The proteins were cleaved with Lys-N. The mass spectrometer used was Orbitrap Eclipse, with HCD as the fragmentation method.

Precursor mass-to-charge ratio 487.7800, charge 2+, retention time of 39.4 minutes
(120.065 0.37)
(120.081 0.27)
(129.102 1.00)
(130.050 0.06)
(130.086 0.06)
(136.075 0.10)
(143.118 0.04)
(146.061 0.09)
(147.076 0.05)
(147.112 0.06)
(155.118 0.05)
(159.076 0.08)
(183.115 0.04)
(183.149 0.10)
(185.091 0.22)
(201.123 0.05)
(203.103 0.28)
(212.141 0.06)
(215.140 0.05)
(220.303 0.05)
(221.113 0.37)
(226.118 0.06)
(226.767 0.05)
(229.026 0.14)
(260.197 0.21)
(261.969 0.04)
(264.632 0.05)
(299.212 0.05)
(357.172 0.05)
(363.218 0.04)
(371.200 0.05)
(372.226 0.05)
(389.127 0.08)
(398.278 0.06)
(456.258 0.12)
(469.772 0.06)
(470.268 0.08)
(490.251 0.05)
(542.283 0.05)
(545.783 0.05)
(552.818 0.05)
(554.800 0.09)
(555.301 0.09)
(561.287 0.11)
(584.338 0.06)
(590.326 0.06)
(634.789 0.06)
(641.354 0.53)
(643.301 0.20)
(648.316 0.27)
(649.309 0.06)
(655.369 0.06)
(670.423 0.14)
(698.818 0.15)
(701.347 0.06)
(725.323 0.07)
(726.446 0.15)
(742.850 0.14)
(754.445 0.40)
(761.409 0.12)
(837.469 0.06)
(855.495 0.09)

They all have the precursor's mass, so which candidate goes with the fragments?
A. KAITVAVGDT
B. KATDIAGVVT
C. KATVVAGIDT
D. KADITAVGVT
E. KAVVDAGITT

Candidate E, KAVVDAGITT. Matched b and y ion counts: 3 for A, 2 for B, 2 for C, 2 for D and 8 for E.

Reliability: 99%
Marked peaks:
120.065,y1
183.115,b2-NH3
203.103,y2-H2O
221.113,y2
299.212,b3
398.278,b4
584.338,b6
641.354,b7
726.446,a8
754.445,b8
837.469,b9-H2O
855.495,b9